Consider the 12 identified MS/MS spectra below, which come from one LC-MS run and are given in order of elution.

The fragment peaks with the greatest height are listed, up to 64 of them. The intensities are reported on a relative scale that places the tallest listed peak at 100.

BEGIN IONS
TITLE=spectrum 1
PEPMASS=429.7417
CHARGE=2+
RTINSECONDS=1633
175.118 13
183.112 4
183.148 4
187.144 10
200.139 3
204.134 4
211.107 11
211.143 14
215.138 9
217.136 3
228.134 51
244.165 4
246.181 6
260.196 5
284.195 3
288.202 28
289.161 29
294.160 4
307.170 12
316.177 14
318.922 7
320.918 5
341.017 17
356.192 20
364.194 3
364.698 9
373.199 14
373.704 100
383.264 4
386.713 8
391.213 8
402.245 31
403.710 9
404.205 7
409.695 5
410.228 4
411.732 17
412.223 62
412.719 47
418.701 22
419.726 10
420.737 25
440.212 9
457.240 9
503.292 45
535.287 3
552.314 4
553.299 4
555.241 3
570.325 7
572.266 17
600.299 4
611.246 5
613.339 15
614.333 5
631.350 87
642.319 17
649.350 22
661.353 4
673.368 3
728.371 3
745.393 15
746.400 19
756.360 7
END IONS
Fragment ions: {"y_1 +R": 175.118, "y_2 +N": 289.161, "y_3 +I": 402.245, "y_4 +T": 503.292, "y_5 +Q": 631.350, "y_5^2": 316.177, "y_6 +N": 745.393, "y_6^2": 373.199, "b_2 +IN": 228.134, "b_3 +Q": 356.192, "b_4 +T": 457.240, "b_5 +I": 570.325, "y_5-H2O": 613.339, "y_5-H2O^2": 307.170, "y_6-NH3": 728.371, "y_6-H2O^2": 364.194, "b_2-NH3": 211.107, "b_4-NH3": 440.212, "b_5-H2O": 552.314, "b_5-NH3": 553.299, "a_2": 200.139, "precursor-H2O^2": 420.737, "internal TI-CO": 187.144, "internal TI": 215.138}
Top candidate: INQTINR, probability 99%

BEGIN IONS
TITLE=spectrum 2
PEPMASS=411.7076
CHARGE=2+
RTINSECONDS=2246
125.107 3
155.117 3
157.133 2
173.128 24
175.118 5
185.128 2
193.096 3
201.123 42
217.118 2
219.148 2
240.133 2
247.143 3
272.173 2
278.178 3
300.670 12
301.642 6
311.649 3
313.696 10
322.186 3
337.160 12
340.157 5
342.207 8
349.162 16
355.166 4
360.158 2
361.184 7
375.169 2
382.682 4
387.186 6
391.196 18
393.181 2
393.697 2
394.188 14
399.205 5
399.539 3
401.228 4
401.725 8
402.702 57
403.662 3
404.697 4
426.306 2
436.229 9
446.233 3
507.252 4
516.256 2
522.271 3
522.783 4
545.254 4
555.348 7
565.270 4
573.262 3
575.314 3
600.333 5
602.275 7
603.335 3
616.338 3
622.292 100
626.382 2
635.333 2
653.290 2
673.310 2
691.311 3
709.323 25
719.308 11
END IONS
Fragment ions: {"y_1 +R": 175.118, "y_2 +F": 322.186, "y_3 +N": 436.229, "y_4 +E": 565.270, "y_5 +G": 622.292, "y_5^2": 311.649, "y_6 +S": 709.323, "y_6^2": 355.166, "b_2 +LS": 201.123, "b_4 +GE": 387.186, "y_6-H2O": 691.311, "b_3-H2O": 240.133, "a_2": 173.128, "precursor-H2O^2": 402.702}
Top candidate: LSGENFR, probability 99%

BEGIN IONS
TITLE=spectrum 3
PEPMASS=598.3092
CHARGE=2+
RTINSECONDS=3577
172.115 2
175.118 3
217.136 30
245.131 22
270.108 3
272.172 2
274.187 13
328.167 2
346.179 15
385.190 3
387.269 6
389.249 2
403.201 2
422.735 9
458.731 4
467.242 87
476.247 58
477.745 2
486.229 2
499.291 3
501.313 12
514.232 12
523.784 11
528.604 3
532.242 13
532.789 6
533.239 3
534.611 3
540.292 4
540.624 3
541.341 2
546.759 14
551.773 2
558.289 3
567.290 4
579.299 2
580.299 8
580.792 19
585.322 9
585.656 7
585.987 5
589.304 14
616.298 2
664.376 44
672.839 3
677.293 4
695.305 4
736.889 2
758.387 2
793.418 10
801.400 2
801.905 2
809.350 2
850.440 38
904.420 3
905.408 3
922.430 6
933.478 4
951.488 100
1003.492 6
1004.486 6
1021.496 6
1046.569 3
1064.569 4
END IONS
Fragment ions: {"y_1 +R": 175.118, "y_2 +V": 274.187, "y_3 +L": 387.269, "y_4 +N": 501.313, "y_5 +Y": 664.376, "y_6 +E": 793.418, "y_7 +G": 850.440, "y_8 +T": 951.488, "y_8^2": 476.247, "y_9 +L": 1064.569, "y_9^2": 532.789, "b_2 +ML": 245.131, "b_3 +T": 346.179, "b_4 +G": 403.201, "b_5 +E": 532.242, "b_6 +Y": 695.305, "b_7 +N": 809.350, "b_8 +L": 922.430, "b_9 +V": 1021.496, "y_8-H2O": 933.478, "y_8-H2O^2": 467.242, "y_9-H2O": 1046.569, "y_9-H2O^2": 523.784, "b_3-H2O": 328.167, "b_4-H2O": 385.190, "b_5-H2O": 514.232, "b_6-H2O": 677.293, "b_8-H2O": 904.420, "b_8-NH3": 905.408, "b_9-H2O": 1003.492, "a_2": 217.136, "precursor-H2O^2": 589.304}
Top candidate: MLTGEYNLVR, probability 99%

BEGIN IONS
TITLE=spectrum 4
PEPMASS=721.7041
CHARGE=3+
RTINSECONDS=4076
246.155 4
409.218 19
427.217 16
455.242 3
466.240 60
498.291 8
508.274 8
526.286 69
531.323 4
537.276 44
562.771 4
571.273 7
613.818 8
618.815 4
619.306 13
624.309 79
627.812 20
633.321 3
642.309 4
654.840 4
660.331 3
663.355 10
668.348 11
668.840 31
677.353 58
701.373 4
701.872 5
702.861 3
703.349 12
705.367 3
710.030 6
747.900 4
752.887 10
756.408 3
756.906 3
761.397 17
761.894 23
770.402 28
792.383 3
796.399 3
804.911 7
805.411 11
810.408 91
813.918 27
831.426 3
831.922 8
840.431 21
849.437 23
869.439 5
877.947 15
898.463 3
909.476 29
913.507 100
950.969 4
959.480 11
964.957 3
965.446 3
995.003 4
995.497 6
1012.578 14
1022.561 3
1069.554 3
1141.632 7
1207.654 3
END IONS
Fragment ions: {"y_2 +AR": 246.155, "y_3 +Y": 409.218, "y_4 +G": 466.240, "y_5 +A": 537.276, "y_6 +S": 624.309, "y_8 +SV": 810.408, "y_9 +V": 909.476, "y_9^2": 455.242, "y_10 +L": 1022.561, "y_13^2 +AGD": 633.321, "b_8": 898.463, "b_11^2 +AGD": 571.273, "b_12^2 +L": 627.812, "b_13^2 +V": 677.353, "b_15^2 +SV": 770.402, "b_16^2 +S": 813.918, "b_17^2 +A": 849.437, "b_18^2 +G": 877.947, "b_19^2 +Y": 959.480, "b_20^2 +A": 995.003, "y_7-H2O": 705.367, "b_12-H2O^2": 618.815, "b_12-NH3^2": 619.306, "b_13-H2O^2": 668.348, "b_13-NH3^2": 668.840, "b_15-H2O^2": 761.397, "b_15-NH3^2": 761.894, "b_16-H2O^2": 804.911, "b_16-NH3^2": 805.411, "b_17-H2O^2": 840.431, "b_18-NH3^2": 869.439, "b_19-NH3^2": 950.969, "b_20^2 iso1": 995.497}
Top candidate: QKIDNLGEAGDLVSVSAGYAR, probability 99%

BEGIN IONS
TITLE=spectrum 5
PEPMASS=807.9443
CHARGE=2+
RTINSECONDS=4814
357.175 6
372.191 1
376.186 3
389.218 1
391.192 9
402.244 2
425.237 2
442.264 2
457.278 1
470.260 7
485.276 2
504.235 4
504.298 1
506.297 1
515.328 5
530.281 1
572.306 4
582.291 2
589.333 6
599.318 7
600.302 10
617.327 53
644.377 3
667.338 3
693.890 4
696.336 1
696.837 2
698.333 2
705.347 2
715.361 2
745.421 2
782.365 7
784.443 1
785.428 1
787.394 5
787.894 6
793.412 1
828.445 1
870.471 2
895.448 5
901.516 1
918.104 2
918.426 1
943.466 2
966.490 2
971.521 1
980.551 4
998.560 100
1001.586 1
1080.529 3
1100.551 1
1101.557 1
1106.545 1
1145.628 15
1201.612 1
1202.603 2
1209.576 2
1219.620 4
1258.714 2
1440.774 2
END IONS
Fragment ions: {"y_3 +QVR": 402.244, "y_4 +L": 515.328, "y_5 +E": 644.377, "y_6 +T": 745.421, "y_8 +VG": 901.516, "y_9 +P": 998.560, "y_10 +F": 1145.628, "y_11 +L": 1258.714, "y_12^2 +Q": 693.890, "b_3 +LDQ": 357.175, "b_4 +L": 470.260, "b_5 +F": 617.327, "b_8 +PVG": 870.471, "b_9 +T": 971.521, "b_10 +E": 1100.551, "b_13 +LQV": 1440.774, "y_9-H2O": 980.551, "b_5-H2O": 599.318, "b_5-NH3": 600.302, "a_4": 442.264, "a_5": 589.333, "internal QLF": 389.218, "internal LFPV": 457.278, "b_10 iso1": 1101.557}
Top candidate: LDQLFPVGTELQVR, probability 99%

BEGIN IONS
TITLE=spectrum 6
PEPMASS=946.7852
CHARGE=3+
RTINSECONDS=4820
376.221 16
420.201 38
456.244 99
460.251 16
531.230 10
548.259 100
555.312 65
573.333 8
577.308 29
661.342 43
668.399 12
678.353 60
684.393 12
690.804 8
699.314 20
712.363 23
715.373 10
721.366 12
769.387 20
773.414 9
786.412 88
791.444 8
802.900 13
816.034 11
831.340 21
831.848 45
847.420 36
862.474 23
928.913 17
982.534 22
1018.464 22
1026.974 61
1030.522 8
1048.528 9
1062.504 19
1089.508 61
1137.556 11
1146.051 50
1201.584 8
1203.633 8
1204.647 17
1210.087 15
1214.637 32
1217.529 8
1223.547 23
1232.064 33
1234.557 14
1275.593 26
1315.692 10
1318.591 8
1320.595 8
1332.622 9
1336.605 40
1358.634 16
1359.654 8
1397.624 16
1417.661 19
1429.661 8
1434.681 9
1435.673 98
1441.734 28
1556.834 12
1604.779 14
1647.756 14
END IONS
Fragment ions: {"y_3 +MNR": 420.201, "y_4 +Q": 548.259, "y_5 +L": 661.342, "y_6 +W": 847.420, "y_8 +SQ": 1062.504, "y_10 +GD": 1234.557, "y_11 +Y": 1397.624, "y_11^2": 699.314, "y_16^2": 928.913, "y_18^2 +PV": 1026.974, "y_22^2": 1232.064, "b_3 +VYL": 376.221, "b_6 +PQN": 715.373, "b_7 +A": 786.412, "b_9 +PV": 982.534, "b_14": 1441.734, "b_15 +Y": 1604.779, "y_4-NH3": 531.230, "y_10-NH3": 1217.529, "y_11-NH3^2": 690.804, "y_18-NH3^2": 1018.464, "y_22-NH3^2": 1223.547, "b_7-NH3": 769.387}
Top candidate: VYLPQNAPVGSDTVYGDSQWLQMNR, probability 90%

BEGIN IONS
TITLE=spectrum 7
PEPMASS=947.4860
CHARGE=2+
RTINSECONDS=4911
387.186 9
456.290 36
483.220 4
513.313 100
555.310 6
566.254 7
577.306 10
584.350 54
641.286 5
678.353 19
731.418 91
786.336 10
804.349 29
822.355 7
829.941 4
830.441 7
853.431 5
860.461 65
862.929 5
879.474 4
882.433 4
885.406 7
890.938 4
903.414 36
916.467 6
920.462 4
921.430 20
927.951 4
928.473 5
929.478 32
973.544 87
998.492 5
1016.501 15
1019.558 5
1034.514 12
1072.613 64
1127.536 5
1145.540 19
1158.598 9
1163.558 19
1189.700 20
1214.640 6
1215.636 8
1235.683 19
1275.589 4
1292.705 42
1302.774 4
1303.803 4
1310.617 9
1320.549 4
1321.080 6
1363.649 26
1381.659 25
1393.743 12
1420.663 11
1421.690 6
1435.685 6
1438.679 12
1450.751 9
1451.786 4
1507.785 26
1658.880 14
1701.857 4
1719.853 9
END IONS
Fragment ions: {"y_4": 456.290, "y_5 +G": 513.313, "y_6 +A": 584.350, "y_7 +F": 731.418, "y_8 +E": 860.461, "y_9 +L": 973.544, "y_10 +V": 1072.613, "y_11 +Y": 1235.683, "y_12 +G": 1292.705, "y_13 +T": 1393.743, "y_14 +G": 1450.751, "y_15 +G": 1507.785, "y_18^2 +GTD": 890.938, "b_4": 387.186, "b_9": 822.355, "b_10 +V": 921.430, "b_11 +L": 1034.514, "b_12 +E": 1163.558, "b_13 +F": 1310.617, "b_14 +A": 1381.659, "b_15 +G": 1438.679, "b_18 +PAI": 1719.853, "y_17-H2O^2": 853.431, "y_18-NH3^2": 882.433, "b_6-H2O": 483.220, "b_8-H2O": 641.286, "b_9-H2O": 804.349, "b_10-H2O": 903.414, "b_11-H2O": 1016.501, "b_12-H2O": 1145.540, "b_14-H2O": 1363.649, "b_15-H2O": 1420.663, "b_18-H2O": 1701.857}
Top candidate: IGTDGGTGYVLEFAGPAIR, probability 99%

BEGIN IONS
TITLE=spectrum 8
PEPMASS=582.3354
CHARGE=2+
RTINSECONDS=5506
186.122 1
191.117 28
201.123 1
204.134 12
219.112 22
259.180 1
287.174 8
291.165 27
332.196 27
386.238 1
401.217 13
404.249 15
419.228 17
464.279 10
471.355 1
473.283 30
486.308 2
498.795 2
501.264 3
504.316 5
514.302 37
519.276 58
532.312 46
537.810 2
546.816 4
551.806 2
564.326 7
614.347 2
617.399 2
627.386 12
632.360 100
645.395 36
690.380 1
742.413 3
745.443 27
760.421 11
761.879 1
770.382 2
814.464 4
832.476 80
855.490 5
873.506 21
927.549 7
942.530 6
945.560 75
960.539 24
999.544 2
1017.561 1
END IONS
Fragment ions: {"y_2 +GK": 204.134, "y_3 +S": 291.165, "y_4 +L": 404.249, "y_5 +D": 519.276, "y_6 +L": 632.360, "y_7 +L": 745.443, "y_8 +S": 832.476, "y_9 +L": 945.560, "y_9^2": 473.283, "y_10^2 +F": 546.816, "b_2 +AF": 219.112, "b_3 +L": 332.196, "b_4 +S": 419.228, "b_5 +L": 532.312, "b_6 +L": 645.395, "b_7 +D": 760.421, "b_8 +L": 873.506, "b_9 +S": 960.539, "b_10 +G": 1017.561, "y_2-H2O": 186.122, "y_4-H2O": 386.238, "y_5-H2O": 501.264, "y_6-H2O": 614.347, "y_8-H2O": 814.464, "y_9-H2O": 927.549, "y_9-H2O^2": 464.279, "y_10-H2O^2": 537.810, "b_4-H2O": 401.217, "b_5-H2O": 514.302, "b_6-H2O": 627.386, "b_7-H2O": 742.413, "b_8-H2O": 855.490, "b_9-H2O": 942.530, "b_10-H2O": 999.544, "a_2": 191.117, "a_5": 504.316, "a_6": 617.399, "internal LS": 201.123}
Top candidate: AFLSLLDLSGK, probability 99%

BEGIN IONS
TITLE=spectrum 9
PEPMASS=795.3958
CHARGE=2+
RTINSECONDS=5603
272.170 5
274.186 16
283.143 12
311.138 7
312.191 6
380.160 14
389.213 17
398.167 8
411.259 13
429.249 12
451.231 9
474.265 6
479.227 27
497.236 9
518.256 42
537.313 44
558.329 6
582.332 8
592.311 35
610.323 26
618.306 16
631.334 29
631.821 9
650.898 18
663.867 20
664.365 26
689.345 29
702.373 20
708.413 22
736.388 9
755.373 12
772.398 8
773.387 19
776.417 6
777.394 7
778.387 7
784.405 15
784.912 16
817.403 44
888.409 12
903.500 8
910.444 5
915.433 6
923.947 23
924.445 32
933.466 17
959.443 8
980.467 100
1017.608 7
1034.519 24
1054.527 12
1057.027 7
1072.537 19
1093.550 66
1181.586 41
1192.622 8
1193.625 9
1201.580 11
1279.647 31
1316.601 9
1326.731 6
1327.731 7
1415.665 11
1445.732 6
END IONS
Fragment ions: {"y_2 +VR": 274.186, "y_3 +D": 389.213, "y_4 +E": 518.256, "y_5 +I": 631.334, "y_6 +A": 702.373, "y_7 +D": 817.403, "y_8 +Y": 980.467, "y_9 +I": 1093.550, "y_10 +V": 1192.622, "y_11 +S": 1279.647, "b_2 +FY": 311.138, "b_3 +S": 398.167, "b_4 +V": 497.236, "b_5 +I": 610.323, "b_6 +Y": 773.387, "b_7 +D": 888.409, "b_8 +A": 959.443, "b_9 +I": 1072.537, "b_10 +E": 1201.580, "b_11 +D": 1316.601, "b_12 +V": 1415.665, "y_11-NH3^2": 631.821, "b_3-H2O": 380.160, "b_4-H2O": 479.227, "b_5-H2O": 592.311, "b_6-H2O": 755.373, "b_9-H2O": 1054.527, "a_2": 283.143, "y_10 iso1": 1193.625}
Top candidate: FYSVIYDAIEDVR, probability 99%

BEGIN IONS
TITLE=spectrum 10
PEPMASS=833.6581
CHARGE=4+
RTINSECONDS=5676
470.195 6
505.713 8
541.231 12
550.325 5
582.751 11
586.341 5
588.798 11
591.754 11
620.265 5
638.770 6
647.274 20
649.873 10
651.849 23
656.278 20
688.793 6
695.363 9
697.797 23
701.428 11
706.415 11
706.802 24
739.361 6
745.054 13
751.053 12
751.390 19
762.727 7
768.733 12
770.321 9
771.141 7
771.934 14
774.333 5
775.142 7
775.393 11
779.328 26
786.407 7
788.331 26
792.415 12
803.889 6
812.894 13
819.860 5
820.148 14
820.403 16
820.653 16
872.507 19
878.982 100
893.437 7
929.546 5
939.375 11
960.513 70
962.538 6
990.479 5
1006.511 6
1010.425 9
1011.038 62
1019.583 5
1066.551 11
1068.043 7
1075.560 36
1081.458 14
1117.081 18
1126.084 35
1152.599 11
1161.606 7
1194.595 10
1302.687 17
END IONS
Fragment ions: {"y_6": 701.428, "y_8 +ID": 929.546, "y_10^2 +GI": 550.325, "y_12^2 +QA": 649.873, "y_13^2 +I": 706.415, "y_14^2 +M": 771.934, "y_16^2 +VD": 878.982, "y_17^2 +Y": 960.513, "y_18^2 +T": 1011.038, "y_19^2 +E": 1075.560, "y_20^2 +T": 1126.084, "y_20^3": 751.053, "y_21^2 +A": 1161.606, "b_6": 620.265, "b_9 +GFD": 939.375, "b_9^2": 470.195, "b_10 +A": 1010.425, "b_10^2": 505.713, "b_11 +A": 1081.458, "b_11^2": 541.231, "b_12^2 +T": 591.754, "b_13^2 +E": 656.278, "b_14^2 +T": 706.802, "b_15^2 +Y": 788.331, "y_19-H2O^2": 1066.551, "y_20-H2O^2": 1117.081, "y_21-H2O^2": 1152.599, "b_12-H2O^2": 582.751, "b_13-H2O^2": 647.274, "b_14-H2O^2": 697.797, "b_15-H2O^2": 779.328, "y_20^3 iso1": 751.390}
Top candidate: SEKGSMGFDAATETYVDMIQAGIIDPTKVTR, probability 90%

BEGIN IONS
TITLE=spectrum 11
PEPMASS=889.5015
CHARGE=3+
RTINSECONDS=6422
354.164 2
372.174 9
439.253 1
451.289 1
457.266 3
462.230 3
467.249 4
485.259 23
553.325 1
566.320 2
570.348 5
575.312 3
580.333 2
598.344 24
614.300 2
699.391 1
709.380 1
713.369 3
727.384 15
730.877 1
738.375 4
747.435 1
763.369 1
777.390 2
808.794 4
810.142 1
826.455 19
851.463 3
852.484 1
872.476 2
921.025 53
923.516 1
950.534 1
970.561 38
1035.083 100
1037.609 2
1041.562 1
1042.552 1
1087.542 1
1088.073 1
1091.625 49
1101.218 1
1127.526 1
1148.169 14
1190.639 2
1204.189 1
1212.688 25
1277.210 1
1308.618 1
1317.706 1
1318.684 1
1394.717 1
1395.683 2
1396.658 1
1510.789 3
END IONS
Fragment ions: {"y_12": 1317.706, "y_17^2": 921.025, "y_18^2 +V": 970.561, "y_19^2 +E": 1035.083, "y_20^2 +I": 1091.625, "y_21^2 +L": 1148.169, "y_22^2 +E": 1212.688, "y_22^3": 808.794, "y_23^2 +E": 1277.210, "b_3 +IEE": 372.174, "b_4 +L": 485.259, "b_5 +I": 598.344, "b_6 +E": 727.384, "b_7 +V": 826.455, "b_8 +P": 923.516, "b_3-H2O": 354.164, "b_4-H2O": 467.249, "b_5-H2O": 580.333, "b_6-H2O": 709.380, "a_4": 457.266, "a_5": 570.348, "a_6": 699.391, "internal IEVP": 439.253}
Top candidate: IEELIEVPVTILSTGVGREETLIR, probability 90%

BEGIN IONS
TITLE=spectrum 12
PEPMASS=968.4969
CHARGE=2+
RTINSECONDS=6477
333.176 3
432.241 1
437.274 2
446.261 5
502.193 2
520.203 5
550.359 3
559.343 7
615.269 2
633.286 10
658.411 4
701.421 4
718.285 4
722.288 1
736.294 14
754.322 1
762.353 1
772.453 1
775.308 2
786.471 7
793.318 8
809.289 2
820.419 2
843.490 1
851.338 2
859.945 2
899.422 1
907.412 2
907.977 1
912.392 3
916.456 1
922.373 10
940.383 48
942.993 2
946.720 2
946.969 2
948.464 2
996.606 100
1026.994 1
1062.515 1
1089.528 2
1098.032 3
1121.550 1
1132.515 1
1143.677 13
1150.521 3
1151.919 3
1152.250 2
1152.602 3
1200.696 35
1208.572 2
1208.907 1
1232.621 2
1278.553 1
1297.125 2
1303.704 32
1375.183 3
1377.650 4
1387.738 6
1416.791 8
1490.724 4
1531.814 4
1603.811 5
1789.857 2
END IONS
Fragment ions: {"y_3 +GEK": 333.176, "y_4 +L": 446.261, "y_5 +I": 559.343, "y_6 +V": 658.411, "y_7 +Q": 786.471, "y_9 +PI": 996.606, "y_10 +F": 1143.677, "y_11 +G": 1200.696, "y_12 +C": 1303.704, "y_13 +L": 1416.791, "y_14 +D": 1531.814, "b_5": 520.203, "b_6 +L": 633.286, "b_7 +C": 736.294, "b_8 +G": 793.318, "b_9 +F": 940.383, "b_11 +PI": 1150.521, "b_13 +QV": 1377.650, "b_14 +I": 1490.724, "b_15 +L": 1603.811, "b_5-H2O": 502.193, "b_6-H2O": 615.269, "b_7-H2O": 718.285, "b_8-H2O": 775.308, "b_9-H2O": 922.373, "b_11-H2O": 1132.515, "a_9": 912.392}
Top candidate: FADADLCGFPIQVILGEK, probability 99%

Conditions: Enzymatic digestion was performed using trypsin. The instrument in this experiment was LTQ Orbitrap Velos; ions were fragmented by CID.